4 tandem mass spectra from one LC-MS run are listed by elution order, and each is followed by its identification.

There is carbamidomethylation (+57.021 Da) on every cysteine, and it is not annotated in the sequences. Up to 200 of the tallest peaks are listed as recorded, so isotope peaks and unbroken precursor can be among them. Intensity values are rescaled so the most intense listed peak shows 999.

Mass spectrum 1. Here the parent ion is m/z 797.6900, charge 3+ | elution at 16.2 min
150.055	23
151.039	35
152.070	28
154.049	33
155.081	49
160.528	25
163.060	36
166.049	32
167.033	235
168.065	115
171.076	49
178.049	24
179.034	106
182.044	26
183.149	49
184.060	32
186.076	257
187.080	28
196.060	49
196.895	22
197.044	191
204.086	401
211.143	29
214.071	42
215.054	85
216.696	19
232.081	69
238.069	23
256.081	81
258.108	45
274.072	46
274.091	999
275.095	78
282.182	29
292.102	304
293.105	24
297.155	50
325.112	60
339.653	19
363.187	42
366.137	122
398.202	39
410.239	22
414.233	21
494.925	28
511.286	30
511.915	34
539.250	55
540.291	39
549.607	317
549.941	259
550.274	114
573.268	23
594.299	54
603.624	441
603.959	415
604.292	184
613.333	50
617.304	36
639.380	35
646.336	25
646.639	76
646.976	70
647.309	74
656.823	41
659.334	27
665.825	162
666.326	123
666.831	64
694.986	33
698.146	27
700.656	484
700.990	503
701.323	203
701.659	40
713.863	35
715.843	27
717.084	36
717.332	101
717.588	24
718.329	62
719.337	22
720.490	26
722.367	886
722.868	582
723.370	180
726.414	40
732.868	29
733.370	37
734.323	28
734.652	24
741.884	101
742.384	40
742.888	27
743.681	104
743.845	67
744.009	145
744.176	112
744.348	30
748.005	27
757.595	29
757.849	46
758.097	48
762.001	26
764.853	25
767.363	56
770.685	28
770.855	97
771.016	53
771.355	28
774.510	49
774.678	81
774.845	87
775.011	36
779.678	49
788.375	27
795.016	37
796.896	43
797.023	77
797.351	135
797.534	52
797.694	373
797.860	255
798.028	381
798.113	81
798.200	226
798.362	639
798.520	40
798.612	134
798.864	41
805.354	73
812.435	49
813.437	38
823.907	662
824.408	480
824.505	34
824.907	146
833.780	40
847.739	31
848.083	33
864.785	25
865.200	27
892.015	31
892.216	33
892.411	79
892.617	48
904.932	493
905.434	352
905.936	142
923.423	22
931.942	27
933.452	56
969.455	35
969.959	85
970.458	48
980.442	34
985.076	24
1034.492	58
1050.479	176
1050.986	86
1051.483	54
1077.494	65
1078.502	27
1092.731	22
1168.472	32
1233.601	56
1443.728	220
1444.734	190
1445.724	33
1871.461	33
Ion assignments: 363.187 [y3] | 805.354 [y7] | 933.452 [y8] | 1034.492 [y9] | 1233.601 [y11] | 617.304 [y11^2] | 665.825 [y12^2] | 211.143 [b2] | 282.182 [b3] | 511.286 [b5] | 639.380 [b6] | 726.414 [b7] | 656.823 [y12-H2O^2] | 183.149 [a2] | 168.065 [HexNAc-2H2O] | 186.076 [HexNAc-H2O] | 204.086 [HexNAc] | 274.091 [NeuAc-H2O] | 292.102 [NeuAc] | 366.137 [HexHexNAc] | 549.607 [Y1^3] | 722.367 [Y0^2] | 823.907 [Y1^2] | 1443.728 [Y0] | 297.155 [internal-PAQ] | 398.202 [internal-PAQT] | 414.233 [internal-TKSP] | 613.333 [internal-PAQTKS] | 187.080 [HexNAc-H2O isotope] | 275.095 [NeuAc-H2O isotope] | 293.105 [NeuAc isotope] | 549.941 [Y1^3 isotope] | 550.274 [Y1^3 2nd isotope] | 666.326 [y12^2 isotope] | 666.831 [y12^2 2nd isotope] | 722.868 [Y0^2 isotope] | 723.370 [Y0^2 2nd isotope] | 824.408 [Y1^2 isotope] | 824.907 [Y1^2 2nd isotope] | 1444.734 [Y0 isotope]
Proposed sequence: IPAQTKSPEETDK plus O-linked sugar of composition HexNAc1Hex1NeuAc2 (+947.323 Da), site not determined, good, 90%

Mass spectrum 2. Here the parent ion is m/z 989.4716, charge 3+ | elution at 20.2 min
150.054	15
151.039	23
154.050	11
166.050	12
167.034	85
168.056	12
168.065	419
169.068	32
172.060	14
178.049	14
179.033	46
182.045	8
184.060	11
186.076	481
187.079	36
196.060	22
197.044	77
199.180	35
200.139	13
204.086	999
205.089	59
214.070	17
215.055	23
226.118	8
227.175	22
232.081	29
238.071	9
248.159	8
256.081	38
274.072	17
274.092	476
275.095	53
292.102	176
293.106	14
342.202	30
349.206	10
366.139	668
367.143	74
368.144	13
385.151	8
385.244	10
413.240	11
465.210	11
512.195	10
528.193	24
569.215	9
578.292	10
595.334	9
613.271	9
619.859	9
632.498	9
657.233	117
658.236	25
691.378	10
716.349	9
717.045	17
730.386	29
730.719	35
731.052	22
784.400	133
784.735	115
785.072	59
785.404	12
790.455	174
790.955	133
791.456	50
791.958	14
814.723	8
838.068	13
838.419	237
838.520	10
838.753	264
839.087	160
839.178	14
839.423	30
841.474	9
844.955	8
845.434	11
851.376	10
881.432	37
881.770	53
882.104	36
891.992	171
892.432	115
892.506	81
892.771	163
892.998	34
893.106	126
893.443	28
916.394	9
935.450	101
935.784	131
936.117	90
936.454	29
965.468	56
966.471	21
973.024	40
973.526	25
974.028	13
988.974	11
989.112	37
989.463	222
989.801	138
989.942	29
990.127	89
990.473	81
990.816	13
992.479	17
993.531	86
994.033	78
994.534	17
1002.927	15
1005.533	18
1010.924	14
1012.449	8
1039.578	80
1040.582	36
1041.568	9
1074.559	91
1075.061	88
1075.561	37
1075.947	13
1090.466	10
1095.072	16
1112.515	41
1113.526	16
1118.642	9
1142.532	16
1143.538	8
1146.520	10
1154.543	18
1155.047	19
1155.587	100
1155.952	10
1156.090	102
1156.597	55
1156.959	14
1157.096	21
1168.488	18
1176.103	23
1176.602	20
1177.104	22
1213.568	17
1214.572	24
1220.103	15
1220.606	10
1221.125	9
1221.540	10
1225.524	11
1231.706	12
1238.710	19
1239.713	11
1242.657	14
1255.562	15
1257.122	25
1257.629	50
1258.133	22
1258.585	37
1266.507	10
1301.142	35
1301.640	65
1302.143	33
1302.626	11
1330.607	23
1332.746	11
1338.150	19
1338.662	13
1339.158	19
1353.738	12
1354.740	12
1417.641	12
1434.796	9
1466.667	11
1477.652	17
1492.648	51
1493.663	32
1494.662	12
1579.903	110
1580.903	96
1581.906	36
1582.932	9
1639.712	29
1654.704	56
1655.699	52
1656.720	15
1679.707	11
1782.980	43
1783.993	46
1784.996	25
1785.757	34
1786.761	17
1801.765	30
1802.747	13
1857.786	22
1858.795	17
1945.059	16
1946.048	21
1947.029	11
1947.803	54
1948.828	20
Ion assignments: 1039.578 [y9] | 1238.710 [y11] | 1353.738 [y12] | 227.175 [b2] | 342.202 [b3] | 413.240 [b4] | 1005.533 [b9] | 1231.706 [b11] | 1332.746 [b12] | 199.180 [a2] | 385.244 [a4] | 168.065 [HexNAc-2H2O] | 186.076 [HexNAc-H2O] | 204.086 [HexNAc] | 274.092 [NeuAc-H2O] | 292.102 [NeuAc] | 366.139 [HexHexNAc] | 528.193 [Hex2HexNAc] | 657.233 [HexHexNAcNeuAc] | 790.455 [Y0^2] | 891.992 [Y1^2] | 1579.903 [Y0] | 1782.980 [Y1] | 200.139 [internal-AK] | 465.210 [internal-PTHE] | 578.292 [internal-PTHEL] | 691.378 [internal-PTHELL] | 169.068 [HexNAc-2H2O isotope] | 187.079 [HexNAc-H2O isotope] | 205.089 [HexNAc isotope] | 275.095 [NeuAc-H2O isotope] | 293.106 [NeuAc isotope] | 367.143 [HexHexNAc isotope] | 368.144 [HexHexNAc 2nd isotope] | 658.236 [HexHexNAcNeuAc isotope] | 790.955 [Y0^2 isotope] | 791.456 [Y0^2 2nd isotope] | 791.958 [Y0^2 3rd isotope] | 1040.582 [y9 isotope] | 1239.713 [y11 isotope] | 1354.740 [y12 isotope] | 1580.903 [Y0 isotope] | 1581.906 [Y0 2nd isotope] | 1783.993 [Y1 isotope] | 1784.996 [Y1 2nd isotope]
Proposed sequence: IIDAKPTHELLTTK and O-linked sugar of composition HexNAc3Hex3NeuAc1 (+1386.492 Da), position not fixed by the fragments, good, 90%

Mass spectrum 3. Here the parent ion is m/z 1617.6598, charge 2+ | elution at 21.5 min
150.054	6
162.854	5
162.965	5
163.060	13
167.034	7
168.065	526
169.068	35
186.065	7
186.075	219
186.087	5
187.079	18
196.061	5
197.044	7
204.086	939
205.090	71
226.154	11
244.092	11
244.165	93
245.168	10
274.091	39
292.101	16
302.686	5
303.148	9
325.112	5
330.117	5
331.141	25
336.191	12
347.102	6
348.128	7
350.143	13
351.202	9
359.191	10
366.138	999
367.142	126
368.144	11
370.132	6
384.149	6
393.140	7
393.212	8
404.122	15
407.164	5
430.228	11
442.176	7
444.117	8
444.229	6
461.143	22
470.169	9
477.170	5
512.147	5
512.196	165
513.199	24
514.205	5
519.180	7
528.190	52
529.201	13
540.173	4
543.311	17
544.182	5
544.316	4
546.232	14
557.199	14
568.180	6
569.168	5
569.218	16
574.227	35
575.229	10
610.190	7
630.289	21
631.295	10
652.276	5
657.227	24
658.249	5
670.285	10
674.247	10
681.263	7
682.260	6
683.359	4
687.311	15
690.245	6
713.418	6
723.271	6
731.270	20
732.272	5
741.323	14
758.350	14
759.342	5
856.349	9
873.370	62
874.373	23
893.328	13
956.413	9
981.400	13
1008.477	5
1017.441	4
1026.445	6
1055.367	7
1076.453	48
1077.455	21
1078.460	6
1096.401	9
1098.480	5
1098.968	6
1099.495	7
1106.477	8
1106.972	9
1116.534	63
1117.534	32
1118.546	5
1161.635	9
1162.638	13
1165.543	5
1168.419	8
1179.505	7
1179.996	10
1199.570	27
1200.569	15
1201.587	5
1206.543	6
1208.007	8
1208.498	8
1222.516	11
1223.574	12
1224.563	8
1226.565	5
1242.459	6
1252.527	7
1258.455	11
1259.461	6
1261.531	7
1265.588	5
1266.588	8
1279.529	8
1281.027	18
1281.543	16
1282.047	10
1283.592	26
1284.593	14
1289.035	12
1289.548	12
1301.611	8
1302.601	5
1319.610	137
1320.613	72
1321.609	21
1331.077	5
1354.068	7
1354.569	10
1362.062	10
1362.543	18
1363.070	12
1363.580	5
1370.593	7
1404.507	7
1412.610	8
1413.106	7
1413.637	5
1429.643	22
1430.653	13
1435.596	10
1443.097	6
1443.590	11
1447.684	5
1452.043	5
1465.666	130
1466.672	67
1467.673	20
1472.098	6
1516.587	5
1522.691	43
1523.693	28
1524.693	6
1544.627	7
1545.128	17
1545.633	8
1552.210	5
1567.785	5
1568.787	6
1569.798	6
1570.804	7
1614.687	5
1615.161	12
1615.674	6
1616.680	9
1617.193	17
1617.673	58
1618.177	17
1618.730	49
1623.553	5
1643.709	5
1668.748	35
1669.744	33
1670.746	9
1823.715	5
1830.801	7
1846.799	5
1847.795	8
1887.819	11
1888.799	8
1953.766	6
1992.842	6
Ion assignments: 244.165 [y2] | 359.191 [y3] | 430.228 [y4] | 543.311 [y5] | 244.092 [b2] | 404.122 [b3] | 461.143 [b4] | 574.227 [b5] | 687.311 [b6] | 758.350 [b7] | 873.370 [b8] | 226.154 [y2-H2O] | 557.199 [b5-NH3] | 670.285 [b6-NH3] | 741.323 [b7-NH3] | 546.232 [a5] | 168.065 [HexNAc-2H2O] | 186.075 [HexNAc-H2O] | 204.086 [HexNAc] | 366.138 [HexHexNAc] | 512.196 [HexHexNAcFuc] | 528.190 [Hex2HexNAc] | 1116.534 [Y0] | 1319.610 [Y1] | 1465.666 [Y1+Fuc] | 1522.691 [Y2] | 1668.748 [Y2+Fuc] | 331.141 [internal-CGI] | 347.102 [internal-ECG] | 444.229 [internal-CGIL] | 169.068 [HexNAc-2H2O isotope] | 187.079 [HexNAc-H2O isotope] | 205.090 [HexNAc isotope] | 245.168 [y2 isotope] | 367.142 [HexHexNAc isotope] | 368.144 [HexHexNAc 2nd isotope] | 513.199 [HexHexNAcFuc isotope] | 514.205 [HexHexNAcFuc 2nd isotope] | 544.316 [y5 isotope] | 575.229 [b5 isotope] | 874.373 [b8 isotope] | 1117.534 [Y0 isotope] | 1118.546 [Y0 2nd isotope] | 1320.613 [Y1 isotope] | 1321.609 [Y1 2nd isotope] | 1466.672 [Y1+Fuc isotope] | 1467.673 [Y1+Fuc 2nd isotope] | 1523.693 [Y2 isotope] | 1524.693 [Y2 2nd isotope] | 1669.744 [Y2+Fuc isotope] | 1670.746 [Y2+Fuc 2nd isotope]
Proposed sequence: NECGILADPK carrying about 2118 Da of N-glycan of unsettled composition, good, 90%

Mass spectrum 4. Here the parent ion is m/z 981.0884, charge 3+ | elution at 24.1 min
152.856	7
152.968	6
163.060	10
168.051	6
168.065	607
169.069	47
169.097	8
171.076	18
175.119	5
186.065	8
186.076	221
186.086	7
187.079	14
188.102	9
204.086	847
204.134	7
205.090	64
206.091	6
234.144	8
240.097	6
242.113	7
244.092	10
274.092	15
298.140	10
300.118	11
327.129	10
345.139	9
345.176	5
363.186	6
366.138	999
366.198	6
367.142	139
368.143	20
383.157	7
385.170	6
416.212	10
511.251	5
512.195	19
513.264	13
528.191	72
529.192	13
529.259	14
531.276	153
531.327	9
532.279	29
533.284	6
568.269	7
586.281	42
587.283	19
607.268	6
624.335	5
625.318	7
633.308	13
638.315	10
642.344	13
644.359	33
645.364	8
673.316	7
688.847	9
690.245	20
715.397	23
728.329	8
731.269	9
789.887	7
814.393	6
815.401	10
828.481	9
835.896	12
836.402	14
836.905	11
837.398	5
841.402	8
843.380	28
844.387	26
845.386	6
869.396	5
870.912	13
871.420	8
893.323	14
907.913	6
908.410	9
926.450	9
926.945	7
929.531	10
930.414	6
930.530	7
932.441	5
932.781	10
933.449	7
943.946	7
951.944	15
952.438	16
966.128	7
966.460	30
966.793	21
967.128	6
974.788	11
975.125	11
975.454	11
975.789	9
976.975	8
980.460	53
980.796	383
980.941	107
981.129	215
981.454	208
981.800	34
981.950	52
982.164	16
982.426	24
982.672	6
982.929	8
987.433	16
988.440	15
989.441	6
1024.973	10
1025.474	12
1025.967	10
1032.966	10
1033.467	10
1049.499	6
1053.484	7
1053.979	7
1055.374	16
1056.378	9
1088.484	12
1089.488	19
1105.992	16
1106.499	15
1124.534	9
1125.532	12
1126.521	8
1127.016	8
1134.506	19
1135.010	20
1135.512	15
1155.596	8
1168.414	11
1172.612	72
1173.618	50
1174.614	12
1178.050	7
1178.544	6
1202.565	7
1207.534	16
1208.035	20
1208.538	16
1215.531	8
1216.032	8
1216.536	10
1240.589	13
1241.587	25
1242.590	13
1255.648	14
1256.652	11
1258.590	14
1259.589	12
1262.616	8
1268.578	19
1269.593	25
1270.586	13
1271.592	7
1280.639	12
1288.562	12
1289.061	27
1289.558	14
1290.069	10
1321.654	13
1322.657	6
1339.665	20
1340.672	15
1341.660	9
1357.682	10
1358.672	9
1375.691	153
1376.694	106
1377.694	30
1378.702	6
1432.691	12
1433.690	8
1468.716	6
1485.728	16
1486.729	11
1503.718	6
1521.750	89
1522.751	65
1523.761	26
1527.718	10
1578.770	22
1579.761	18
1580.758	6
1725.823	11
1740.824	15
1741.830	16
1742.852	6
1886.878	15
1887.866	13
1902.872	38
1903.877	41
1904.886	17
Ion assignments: 531.276 [y5] | 644.359 [y6] | 715.397 [y7] | 929.531 [y9] | 244.092 [b2] | 529.259 [b5] | 642.344 [b6] | 345.176 [y3-H2O] | 416.212 [y4-H2O] | 513.264 [y5-H2O] | 327.129 [b3-H2O] | 168.065 [HexNAc-2H2O] | 186.076 [HexNAc-H2O] | 204.086 [HexNAc] | 366.138 [HexHexNAc] | 512.195 [HexHexNAcFuc] | 528.191 [Hex2HexNAc] | 870.912 [Y3^2] | 951.944 [Y4^2] | 1172.612 [Y0] | 1375.691 [Y1] | 1521.750 [Y1+Fuc] | 1578.770 [Y2] | 1740.824 [Y3] | 1902.872 [Y4] | 169.097 [internal-PA] | 298.140 [internal-PAE] | 385.170 [internal-PAES] | 169.069 [HexNAc-2H2O isotope] | 187.079 [HexNAc-H2O isotope] | 205.090 [HexNAc isotope] | 206.091 [HexNAc 2nd isotope] | 367.142 [HexHexNAc isotope] | 368.143 [HexHexNAc 2nd isotope] | 529.192 [Hex2HexNAc isotope] | 532.279 [y5 isotope] | 533.284 [y5 2nd isotope] | 645.364 [y6 isotope] | 871.420 [Y3^2 isotope] | 930.530 [y9 isotope] | 952.438 [Y4^2 isotope] | 1173.618 [Y0 isotope] | 1174.614 [Y0 2nd isotope] | 1376.694 [Y1 isotope] | 1377.694 [Y1 2nd isotope] | 1378.702 [Y1 3rd isotope] | 1522.751 [Y1+Fuc isotope] | 1523.761 [Y1+Fuc 2nd isotope] | 1579.761 [Y2 isotope] | 1580.758 [Y2 2nd isotope] | 1741.830 [Y3 isotope] | 1903.877 [Y4 isotope] | 1904.886 [Y4 2nd isotope]
Proposed sequence: N(+1768.64)ETLALPAESK, good, 90%
Modifications: an N-glycan of composition HexNAc4Hex5Fuc1 on N1; Calculated mass: 2940.2480 Da; Error: -1.6 ppm; Bond coverage: 4 of 10

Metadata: Enzymatic digestion was performed using trypsin. Fragmentation by HCD.